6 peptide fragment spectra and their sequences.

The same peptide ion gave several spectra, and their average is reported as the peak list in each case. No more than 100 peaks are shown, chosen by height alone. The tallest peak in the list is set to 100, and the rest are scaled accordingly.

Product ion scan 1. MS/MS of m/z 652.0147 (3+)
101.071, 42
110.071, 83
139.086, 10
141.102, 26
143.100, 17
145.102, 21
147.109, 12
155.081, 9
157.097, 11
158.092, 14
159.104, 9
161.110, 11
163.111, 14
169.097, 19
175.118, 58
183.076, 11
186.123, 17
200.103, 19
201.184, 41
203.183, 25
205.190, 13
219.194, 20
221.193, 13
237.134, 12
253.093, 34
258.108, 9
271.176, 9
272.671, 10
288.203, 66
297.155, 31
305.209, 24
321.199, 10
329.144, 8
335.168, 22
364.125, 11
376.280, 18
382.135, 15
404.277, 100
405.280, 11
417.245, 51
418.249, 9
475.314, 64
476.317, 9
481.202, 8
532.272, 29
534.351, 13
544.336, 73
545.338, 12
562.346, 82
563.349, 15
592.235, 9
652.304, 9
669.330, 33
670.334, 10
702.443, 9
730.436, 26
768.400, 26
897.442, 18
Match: (itraq8)-VASPAQAQEVHDELR, probability 99%
Source protein: Triosephosphate isomerase, cytosolic (CTIMC, P48491)
Species: Arabidopsis thaliana
Order not fixed by the main ion series: P4-A5, Q6-Q8
Assignments: 101.071 [Imm-Q]; 110.071 [Imm-H]; 141.102 [int PA-CO]; 158.092 [y1-NH3]; 169.097 [int PA]; 175.118 [y1]; 200.103 [int AQ]; 237.134 [int VH]; 253.093 [int HD]; 258.108 [int QE]; 271.176 [y2-NH3]; 288.203 [y2]; 297.155 [int PAQ]; 305.209 [tag ion]; 329.144 [int AQE]; 335.168 [y5²⁺]; 364.125 [int HDE-H2O]; 376.280 [a1]; 382.135 [int HDE]; 404.277 [b1]; 405.280 [b1 M+1]; 417.245 [y3]; 418.249 [y3 M+1]; 475.314 [b2]; 476.317 [b2 M+1]; 481.202 [int EVHD]; 532.272 [y4]; 534.351 [a3]; 544.336 [b3-H2O]; 545.338 [b3-H2O M+1]; 562.346 [b3]; 563.349 [b3 M+1]; 669.330 [y5]; 670.334 [y5 M+1]; 702.443 [a5]; 730.436 [b5]; 768.400 [y6]; 897.442 [y7]

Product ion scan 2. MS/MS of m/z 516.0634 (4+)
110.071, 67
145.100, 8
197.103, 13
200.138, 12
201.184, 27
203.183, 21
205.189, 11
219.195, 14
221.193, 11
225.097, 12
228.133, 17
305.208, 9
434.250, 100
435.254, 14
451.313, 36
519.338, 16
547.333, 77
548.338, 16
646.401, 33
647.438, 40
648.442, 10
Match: (itraq8)-ELVLNLGFSHPVK(itraq8), probability 90%
Source protein: Large ribosomal subunit protein uL6c (RPL6, O23049)
Species: Arabidopsis thaliana
Order not fixed by the main ion series: L4-H10, P11-V12
Assignments: 110.071 [Imm-H]; 197.103 [int SH-CO]; 200.138 [int LN-CO]; 225.097 [int SH]; 228.133 [int LN]; 305.208 [tag ion]; 434.250 [b1]; 435.254 [b1 M+1]; 451.313 [y1]; 519.338 [a2]; 547.333 [b2]; 548.338 [b2 M+1]; 646.401 [b3]; 647.438 [y3]; 648.442 [y3 M+1]

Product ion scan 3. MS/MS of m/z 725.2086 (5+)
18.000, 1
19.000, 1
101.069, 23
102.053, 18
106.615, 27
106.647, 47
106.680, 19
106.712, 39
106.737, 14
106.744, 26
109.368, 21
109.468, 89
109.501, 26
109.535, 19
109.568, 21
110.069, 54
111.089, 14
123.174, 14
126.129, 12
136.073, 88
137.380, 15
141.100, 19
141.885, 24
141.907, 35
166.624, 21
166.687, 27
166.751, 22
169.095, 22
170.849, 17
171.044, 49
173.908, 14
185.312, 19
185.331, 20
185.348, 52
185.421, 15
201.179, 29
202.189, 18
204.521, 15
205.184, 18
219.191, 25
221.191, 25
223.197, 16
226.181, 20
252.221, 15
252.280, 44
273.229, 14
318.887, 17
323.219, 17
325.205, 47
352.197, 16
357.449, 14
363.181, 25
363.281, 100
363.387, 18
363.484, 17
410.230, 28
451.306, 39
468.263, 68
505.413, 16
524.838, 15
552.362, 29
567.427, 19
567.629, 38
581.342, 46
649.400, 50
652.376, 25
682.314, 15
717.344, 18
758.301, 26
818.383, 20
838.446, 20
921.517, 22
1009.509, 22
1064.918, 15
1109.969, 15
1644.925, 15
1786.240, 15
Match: (itraq8)-YLAGETFTLTDLHHIPAIQYLLGTPTK(itraq8), probability 90%
Source protein: Glutathione S-transferase F2 (GSTF2, P46422)
Species: Arabidopsis thaliana
Order not fixed by the main ion series: G4-E5, T6-T24
Assignments: 101.069 [Imm-Q]; 102.053 [Imm-E]; 110.069 [Imm-H]; 136.073 [Imm-Y]; 325.205 [y3²⁺]; 410.230 [int PAIQ]; 451.306 [y1]; 468.263 [b1]; 552.362 [y2]; 581.342 [b2]; 649.400 [y3]; 652.376 [b3]; 838.446 [b5]

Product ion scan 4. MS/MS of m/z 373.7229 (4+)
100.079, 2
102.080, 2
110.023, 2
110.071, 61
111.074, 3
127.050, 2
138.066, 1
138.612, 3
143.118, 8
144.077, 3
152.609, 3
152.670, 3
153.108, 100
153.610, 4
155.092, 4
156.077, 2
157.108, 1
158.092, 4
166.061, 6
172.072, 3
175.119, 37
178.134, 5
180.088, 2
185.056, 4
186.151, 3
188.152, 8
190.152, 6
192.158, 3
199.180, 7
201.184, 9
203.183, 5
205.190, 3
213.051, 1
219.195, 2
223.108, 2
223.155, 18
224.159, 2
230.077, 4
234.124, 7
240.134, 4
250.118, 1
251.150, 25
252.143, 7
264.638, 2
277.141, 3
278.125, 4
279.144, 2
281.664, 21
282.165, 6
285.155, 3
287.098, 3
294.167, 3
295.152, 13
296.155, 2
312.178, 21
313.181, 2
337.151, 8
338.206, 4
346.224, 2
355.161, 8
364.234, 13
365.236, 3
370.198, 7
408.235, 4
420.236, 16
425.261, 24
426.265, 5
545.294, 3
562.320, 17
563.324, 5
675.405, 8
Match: (itraq8)-DNGLLLHIHR, probability 99%
Source protein: Ribulose bisphosphate carboxylase large chain (rbcL, O03042)
Species: Arabidopsis thaliana
Order not fixed by the main ion series: N2-L5
Assignments: 110.071 [Imm-H]; 111.074 [Imm-H M+1]; 144.077 [int NG-CO]; 157.108 [y1-H2O]; 158.092 [y1-NH3]; 172.072 [int NG]; 175.119 [y1]; 223.155 [int LH-CO]; 224.159 [int LH-CO M+1]; 251.150 [int LH]; 281.664 [y4²⁺]; 282.165 [y4²⁺ M+1]; 285.155 [int NGL]; 294.167 [y2-H2O]; 295.152 [y2-NH3]; 296.155 [y2-NH3 M+1]; 312.178 [y2]; 313.181 [y2 M+1]; 338.206 [y5²⁺]; 364.234 [int LLH]; 365.236 [int LLH M+1]; 408.235 [y3-NH3]; 420.236 [b1]; 425.261 [y3]; 426.265 [y3 M+1]; 545.294 [y4-NH3]; 562.320 [y4]; 563.324 [y4 M+1]; 675.405 [y5]

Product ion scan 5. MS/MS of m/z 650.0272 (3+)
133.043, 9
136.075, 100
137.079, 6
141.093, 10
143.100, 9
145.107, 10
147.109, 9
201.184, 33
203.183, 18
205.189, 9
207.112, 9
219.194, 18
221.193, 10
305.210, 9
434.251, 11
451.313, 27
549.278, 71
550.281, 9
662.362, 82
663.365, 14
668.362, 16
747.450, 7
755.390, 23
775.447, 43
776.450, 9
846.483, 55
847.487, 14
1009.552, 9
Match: (itraq8)-EDLIAYLASGC(cam)K(itraq8), probability 99%
Source protein: Glutamate--cysteine ligase, chloroplastic (GSH1, P46309)
Species: Arabidopsis thaliana
Order not fixed by the main ion series: L7-A8, G10-C11
Assignments: 133.043 [Imm-C(cam)]; 136.075 [Imm-Y]; 137.079 [Imm-Y M+1]; 305.210 [tag ion]; 434.251 [b1]; 451.313 [y1]; 549.278 [b2]; 550.281 [b2 M+1]; 662.362 [b3]; 663.365 [b3 M+1]; 668.362 [y3]; 747.450 [a4]; 755.390 [y4]; 775.447 [b4]; 776.450 [b4 M+1]; 846.483 [b5]; 847.487 [b5 M+1]; 1009.552 [b6]

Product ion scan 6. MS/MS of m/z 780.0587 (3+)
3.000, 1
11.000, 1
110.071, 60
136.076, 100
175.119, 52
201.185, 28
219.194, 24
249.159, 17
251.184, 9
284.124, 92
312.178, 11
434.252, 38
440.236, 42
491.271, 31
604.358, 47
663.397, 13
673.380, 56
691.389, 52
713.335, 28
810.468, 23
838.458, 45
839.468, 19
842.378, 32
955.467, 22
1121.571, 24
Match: (itraq8)-EGLSFPADVYLEGTDQHR, probability 99%
Source protein: Isoleucine--tRNA ligase, chloroplastic/mitochondrial (OVA2, Q8RXK8)
Species: Arabidopsis thaliana
Order not fixed by the main ion series: P6-D8, V9-Y10, G13-D15
Assignments: 110.071 [Imm-H]; 136.076 [Imm-Y]; 175.119 [y1]; 284.124 [int PAD]; 312.178 [y2]; 434.252 [b1]; 440.236 [y3]; 491.271 [b2]; 604.358 [b3]; 663.397 [a4]; 673.380 [b4-H2O]; 691.389 [b4]; 713.335 [y6]; 810.468 [a5]; 838.458 [b5]; 839.468 [b5 M+1]; 842.378 [y7]; 955.467 [y8]; 1121.571 [b8]

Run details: Sampled organism(s): Arabidopsis thaliana. Fragmentation = HCD.